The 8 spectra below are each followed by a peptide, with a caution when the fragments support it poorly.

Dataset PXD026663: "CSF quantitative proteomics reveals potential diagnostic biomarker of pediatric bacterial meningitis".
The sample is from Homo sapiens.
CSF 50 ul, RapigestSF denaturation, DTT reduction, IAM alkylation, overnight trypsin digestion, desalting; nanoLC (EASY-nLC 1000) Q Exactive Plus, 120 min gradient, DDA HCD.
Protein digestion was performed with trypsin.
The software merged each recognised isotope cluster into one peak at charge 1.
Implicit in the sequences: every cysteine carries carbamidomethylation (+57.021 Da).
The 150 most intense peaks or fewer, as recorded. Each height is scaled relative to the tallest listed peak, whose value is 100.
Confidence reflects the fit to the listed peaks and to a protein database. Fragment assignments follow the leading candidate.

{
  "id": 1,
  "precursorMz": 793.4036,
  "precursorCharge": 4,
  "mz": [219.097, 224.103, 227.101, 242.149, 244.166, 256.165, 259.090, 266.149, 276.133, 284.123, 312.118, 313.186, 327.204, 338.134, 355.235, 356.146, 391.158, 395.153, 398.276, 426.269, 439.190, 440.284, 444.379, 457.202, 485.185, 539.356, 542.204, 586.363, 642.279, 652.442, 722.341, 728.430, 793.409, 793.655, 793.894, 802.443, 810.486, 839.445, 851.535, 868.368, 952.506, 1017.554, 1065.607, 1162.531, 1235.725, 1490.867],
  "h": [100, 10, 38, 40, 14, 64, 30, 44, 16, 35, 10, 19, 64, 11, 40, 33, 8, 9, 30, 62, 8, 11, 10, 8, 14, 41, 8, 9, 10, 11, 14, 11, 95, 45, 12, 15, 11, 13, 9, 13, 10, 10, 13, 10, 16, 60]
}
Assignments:
y2 +AE 219.097
b3 +ALA 256.165
b4 +A 327.204
b5 +V 426.269
b6 +L 539.356
b7 +L 652.442
b9 +QA 851.535
b12 +LDR 1235.725
b15 +PAS 1490.867
a5 398.276
p(4+) 793.409
internal-PE 227.101
internal-LQ 242.149
internal-EE 259.090
internal-PPA 266.149
internal-GPE 284.123
internal-LQA 313.186
internal-PEE-18 338.134
internal-LLQ 355.235
internal-PEE 356.146
internal-PSGSQ 457.202
internal-PEEE 485.185
p(4+) iso1 793.655
Sequences that fit:
- ALAAVLLQALDRPASPPAPSGSQQGPEEEAAE | fairly confident, 90%
Modified residues: none
Formula: C136H220N38O49
Monoisotopic mass: 3169.5891 Da
From protein: Neurosecretory protein VGF (VGF, O15240)

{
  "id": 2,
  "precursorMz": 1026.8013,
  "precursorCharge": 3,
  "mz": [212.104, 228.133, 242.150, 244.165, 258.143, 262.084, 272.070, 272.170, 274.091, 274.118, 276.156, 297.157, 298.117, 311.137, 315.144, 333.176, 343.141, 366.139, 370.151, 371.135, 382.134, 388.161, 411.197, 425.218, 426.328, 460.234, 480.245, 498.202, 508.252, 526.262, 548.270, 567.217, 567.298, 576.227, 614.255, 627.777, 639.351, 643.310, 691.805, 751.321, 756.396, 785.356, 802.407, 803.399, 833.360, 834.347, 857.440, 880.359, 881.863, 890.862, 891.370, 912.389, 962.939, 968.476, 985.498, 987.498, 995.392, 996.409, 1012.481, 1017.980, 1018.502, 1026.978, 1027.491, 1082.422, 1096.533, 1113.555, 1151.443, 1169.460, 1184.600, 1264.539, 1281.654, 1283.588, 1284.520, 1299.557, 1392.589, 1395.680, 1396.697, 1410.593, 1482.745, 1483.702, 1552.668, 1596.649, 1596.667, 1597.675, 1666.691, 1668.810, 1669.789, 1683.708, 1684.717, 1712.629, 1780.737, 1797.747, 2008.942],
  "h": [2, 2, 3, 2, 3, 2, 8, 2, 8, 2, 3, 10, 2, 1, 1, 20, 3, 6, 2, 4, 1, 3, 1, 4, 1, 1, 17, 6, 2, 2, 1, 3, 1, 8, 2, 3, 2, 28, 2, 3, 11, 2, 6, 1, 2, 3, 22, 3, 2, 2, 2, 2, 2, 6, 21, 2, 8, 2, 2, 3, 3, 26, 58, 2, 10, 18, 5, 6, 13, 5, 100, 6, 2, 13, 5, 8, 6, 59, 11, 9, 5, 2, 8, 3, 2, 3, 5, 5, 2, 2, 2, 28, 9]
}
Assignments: none
Sequences that fit: no reliable match

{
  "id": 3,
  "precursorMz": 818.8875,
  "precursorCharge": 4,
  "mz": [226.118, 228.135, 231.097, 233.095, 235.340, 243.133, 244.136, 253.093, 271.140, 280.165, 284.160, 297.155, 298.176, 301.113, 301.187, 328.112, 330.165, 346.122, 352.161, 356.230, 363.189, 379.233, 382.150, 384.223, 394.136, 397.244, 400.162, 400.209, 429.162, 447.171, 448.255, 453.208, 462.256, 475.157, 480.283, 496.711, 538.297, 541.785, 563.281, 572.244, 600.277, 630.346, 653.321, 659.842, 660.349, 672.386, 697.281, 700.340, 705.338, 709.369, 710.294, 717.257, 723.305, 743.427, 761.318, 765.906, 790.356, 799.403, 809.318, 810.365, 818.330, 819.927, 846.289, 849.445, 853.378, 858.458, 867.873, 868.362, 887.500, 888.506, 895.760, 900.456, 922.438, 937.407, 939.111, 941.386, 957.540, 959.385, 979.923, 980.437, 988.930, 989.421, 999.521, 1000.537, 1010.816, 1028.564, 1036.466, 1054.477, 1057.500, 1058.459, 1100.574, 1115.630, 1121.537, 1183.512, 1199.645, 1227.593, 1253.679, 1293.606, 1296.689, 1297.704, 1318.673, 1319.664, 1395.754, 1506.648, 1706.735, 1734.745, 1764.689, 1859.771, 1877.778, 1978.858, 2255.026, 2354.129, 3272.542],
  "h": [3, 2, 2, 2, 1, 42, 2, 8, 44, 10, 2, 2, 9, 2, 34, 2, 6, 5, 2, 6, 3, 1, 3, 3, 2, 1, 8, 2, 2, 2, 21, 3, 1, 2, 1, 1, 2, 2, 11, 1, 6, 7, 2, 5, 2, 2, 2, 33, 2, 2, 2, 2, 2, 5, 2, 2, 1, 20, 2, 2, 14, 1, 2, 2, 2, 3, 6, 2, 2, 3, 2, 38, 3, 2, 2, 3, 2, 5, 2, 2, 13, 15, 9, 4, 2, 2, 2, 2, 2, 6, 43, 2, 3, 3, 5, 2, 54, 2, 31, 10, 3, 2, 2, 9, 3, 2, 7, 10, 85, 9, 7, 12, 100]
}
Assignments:
y3 +PGK 301.187
y4 +F 448.255
y5 +D 563.281
y6 +H 700.340
y7 +V 799.403
y7(2+) 400.209
y8 +T 900.456
y9 +V 999.521
y10 +T 1100.574
y11 +V 1199.645
y12 +P 1296.689
y13 +V 1395.754
y28(3+) 1010.816
b2 +LE 243.133
b3 +S 330.165
b8 941.386
b9 +L 1054.477
b10 +E 1183.512
b13 +AHD 1506.648
b15(2+) +AQ 853.378
b17 +GD 1877.778
b18(2+) +V 988.930
y3-17 284.160
y10-18(2+) 541.785
b9-18 1036.466
b17-18 1859.771
b18-18(2+) 979.923
p 3272.542
internal-ET 231.097
internal-TM 233.095
internal-HD 253.093
internal-PVT-18 280.165
internal-PVT 298.176
internal-QGD 301.113
internal-VHD 352.161
internal-VPVT 397.244
internal-HDF 400.162
internal-TVHD 453.208
b2 iso1 244.136
y12 iso1 1297.704
Sequences that fit:
- LESEETMVLEAHDAQGDVPVTVTVHDFPGK + a sodium ion in place of a proton (+21.982 Da) (site open) | fairly confident, 90%
From protein: Complement C3 (C3, P01024)

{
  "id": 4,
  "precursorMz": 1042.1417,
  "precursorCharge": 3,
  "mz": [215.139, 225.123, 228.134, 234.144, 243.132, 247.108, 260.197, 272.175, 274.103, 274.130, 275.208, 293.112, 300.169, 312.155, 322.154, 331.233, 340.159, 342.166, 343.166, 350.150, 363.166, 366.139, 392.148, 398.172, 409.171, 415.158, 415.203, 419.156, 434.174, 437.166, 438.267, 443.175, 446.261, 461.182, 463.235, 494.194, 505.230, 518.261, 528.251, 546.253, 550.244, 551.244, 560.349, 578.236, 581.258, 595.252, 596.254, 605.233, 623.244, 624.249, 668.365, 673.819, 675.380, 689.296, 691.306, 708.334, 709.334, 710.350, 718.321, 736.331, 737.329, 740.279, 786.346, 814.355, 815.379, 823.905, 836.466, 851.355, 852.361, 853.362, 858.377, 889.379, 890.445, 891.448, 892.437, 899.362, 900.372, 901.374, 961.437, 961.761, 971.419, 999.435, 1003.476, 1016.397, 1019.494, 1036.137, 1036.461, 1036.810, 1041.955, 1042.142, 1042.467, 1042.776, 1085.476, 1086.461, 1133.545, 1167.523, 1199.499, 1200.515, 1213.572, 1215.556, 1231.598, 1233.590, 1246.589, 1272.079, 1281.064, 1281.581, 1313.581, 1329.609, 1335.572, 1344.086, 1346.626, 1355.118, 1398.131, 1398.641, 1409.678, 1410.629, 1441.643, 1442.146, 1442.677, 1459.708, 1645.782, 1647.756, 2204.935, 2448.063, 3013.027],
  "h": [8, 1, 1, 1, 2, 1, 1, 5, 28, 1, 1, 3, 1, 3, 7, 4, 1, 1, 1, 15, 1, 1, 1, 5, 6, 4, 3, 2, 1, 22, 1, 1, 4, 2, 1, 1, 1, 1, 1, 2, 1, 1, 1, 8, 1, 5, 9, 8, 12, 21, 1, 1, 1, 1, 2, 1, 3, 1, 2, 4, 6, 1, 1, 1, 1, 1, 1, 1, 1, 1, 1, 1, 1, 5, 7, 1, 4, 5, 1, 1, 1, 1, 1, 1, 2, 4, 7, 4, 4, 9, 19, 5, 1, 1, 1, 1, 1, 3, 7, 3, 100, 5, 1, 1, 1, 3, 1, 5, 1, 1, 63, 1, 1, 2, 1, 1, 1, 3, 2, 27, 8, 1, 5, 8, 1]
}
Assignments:
y2 +KK 275.208
y3 +Y 438.267
y5 +TE 668.365
y10 1246.589
y11 +Y 1409.678
y14(2+) +CAD[Cation:Na] 889.379
y18 2204.935
y20 +DK 2448.063
y21(2+) +I 1281.064
y23(2+) +SF 1398.131
y24(2+) +S 1441.643
b2 +EL 243.132
b15(2+) 858.377
b23(2+) 1344.086
y21-18(2+) 1272.079
b2-18 225.123
b3-18 312.155
b5-18 546.253
b23-17(2+) 1335.572
a2 215.139
p-18(3+) 1036.137
p(3+) 1042.142
p(3+) iso1 1042.467
y23(2+) iso1 1398.641
Sequences that fit:
- ELSSFIDKGQELCADYSENTFTEYKK, carrying a sodium ion in place of a proton (+21.982 Da) at an undetermined site | tentative, 40%

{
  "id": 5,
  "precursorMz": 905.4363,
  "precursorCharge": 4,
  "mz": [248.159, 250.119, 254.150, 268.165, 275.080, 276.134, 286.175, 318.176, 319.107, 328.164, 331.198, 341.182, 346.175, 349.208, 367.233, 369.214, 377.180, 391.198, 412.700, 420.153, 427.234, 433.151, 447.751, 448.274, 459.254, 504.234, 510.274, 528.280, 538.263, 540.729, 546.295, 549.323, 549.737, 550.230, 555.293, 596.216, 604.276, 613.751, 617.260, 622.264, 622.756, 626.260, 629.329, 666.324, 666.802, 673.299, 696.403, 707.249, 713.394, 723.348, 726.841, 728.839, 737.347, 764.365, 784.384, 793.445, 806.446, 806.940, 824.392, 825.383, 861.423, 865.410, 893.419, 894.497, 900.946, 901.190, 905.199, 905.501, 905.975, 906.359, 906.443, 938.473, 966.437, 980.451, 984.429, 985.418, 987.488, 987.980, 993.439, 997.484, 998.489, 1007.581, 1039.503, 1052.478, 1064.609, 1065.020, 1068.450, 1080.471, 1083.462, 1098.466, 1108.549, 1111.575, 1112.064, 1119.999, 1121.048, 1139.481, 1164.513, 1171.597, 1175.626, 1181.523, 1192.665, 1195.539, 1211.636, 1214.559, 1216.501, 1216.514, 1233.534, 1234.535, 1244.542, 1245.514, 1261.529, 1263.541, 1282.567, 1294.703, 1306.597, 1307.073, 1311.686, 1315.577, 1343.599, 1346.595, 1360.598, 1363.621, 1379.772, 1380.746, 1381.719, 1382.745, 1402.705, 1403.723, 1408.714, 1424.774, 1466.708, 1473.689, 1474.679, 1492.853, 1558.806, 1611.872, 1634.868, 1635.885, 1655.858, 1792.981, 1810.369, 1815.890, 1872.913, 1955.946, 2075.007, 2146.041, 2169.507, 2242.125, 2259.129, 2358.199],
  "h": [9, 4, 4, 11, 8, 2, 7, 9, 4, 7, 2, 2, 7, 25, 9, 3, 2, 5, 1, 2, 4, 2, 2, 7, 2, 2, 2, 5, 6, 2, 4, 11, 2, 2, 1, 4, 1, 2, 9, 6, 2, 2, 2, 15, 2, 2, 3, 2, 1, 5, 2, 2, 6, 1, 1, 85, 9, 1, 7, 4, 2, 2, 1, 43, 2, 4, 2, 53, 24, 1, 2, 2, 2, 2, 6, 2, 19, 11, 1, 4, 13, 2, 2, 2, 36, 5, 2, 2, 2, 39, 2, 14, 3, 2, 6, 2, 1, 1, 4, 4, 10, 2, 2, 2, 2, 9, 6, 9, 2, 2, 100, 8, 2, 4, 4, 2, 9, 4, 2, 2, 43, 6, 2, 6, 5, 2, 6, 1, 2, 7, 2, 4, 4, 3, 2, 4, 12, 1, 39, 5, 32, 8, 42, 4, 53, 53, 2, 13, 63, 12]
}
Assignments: none
Sequences that fit: unidentified

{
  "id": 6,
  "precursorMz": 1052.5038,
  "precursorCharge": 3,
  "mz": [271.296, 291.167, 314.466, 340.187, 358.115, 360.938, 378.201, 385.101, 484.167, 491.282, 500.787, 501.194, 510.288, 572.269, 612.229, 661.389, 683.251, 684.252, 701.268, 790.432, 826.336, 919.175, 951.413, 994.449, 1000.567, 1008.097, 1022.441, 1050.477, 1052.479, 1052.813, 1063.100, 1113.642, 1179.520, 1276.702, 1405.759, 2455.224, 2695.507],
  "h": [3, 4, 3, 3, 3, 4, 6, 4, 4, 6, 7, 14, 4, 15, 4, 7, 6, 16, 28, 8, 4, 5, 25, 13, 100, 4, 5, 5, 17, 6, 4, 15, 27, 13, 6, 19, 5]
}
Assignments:
y3 +SGK 291.167
y4 +S 378.201
y5 +L 491.282
y7 +GL 661.389
y8 +E 790.432
y10 +PI 1000.567
y10(2+) 500.787
y11 +L 1113.642
y12 +Y 1276.702
y13 +E 1405.759
y22 2455.224
b5 501.194
b7 +EA 701.268
b10 +PPV 994.449
b4-17 385.101
b5-17 484.167
b6-18 612.229
b7-17 684.252
internal-PIE 340.187
internal-PPVYD 572.269
Sequences that fit:
- N[Deamidated]GDNVEAPPVYDSYEVEYLPIEGLLSSGK | leaning, 65%
- NGDN[Deamidated]VEAPPVYDSYEVEYLPIEGLLSSGK | doubtful, 15%
Same sequence; the site is what is uncertain.

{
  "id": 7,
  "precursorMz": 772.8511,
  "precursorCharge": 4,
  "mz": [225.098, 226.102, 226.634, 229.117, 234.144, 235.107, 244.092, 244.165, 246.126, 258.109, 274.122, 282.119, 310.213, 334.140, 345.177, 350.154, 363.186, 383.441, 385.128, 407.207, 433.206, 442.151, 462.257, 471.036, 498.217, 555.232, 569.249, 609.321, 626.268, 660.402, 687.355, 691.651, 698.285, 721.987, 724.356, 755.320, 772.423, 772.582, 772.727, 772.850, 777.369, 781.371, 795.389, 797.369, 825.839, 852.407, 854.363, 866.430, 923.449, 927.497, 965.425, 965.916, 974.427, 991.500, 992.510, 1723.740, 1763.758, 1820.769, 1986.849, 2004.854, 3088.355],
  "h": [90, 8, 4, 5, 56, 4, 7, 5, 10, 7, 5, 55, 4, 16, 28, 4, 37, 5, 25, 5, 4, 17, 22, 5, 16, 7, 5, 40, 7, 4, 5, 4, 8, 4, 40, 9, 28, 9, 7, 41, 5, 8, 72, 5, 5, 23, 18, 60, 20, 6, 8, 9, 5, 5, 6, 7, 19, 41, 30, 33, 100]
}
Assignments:
y6(2+) 363.186
b2 +HS 225.098
b4 +SW 498.217
b5 +G 555.232
b16-17 2004.854
b2 iso1 226.102
Sequences that fit:
- HSSWGYCYYKLQVDFSSDHLGCFTK with an M+3 precursor | doubtful, 35%

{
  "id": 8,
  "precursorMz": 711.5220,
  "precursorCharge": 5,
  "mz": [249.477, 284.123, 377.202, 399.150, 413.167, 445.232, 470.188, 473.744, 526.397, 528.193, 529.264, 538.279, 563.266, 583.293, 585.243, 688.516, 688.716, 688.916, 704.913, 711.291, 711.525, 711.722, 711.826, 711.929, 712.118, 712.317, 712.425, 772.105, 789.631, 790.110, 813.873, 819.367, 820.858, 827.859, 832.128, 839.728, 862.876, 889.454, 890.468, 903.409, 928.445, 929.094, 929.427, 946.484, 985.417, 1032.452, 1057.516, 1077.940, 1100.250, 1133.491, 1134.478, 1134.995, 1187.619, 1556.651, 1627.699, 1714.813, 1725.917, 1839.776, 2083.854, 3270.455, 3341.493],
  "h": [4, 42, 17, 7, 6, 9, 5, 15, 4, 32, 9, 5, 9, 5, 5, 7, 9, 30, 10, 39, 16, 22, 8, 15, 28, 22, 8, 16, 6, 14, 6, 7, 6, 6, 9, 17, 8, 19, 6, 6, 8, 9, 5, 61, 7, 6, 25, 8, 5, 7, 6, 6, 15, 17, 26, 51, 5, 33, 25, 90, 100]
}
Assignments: none
Sequences that fit: not identified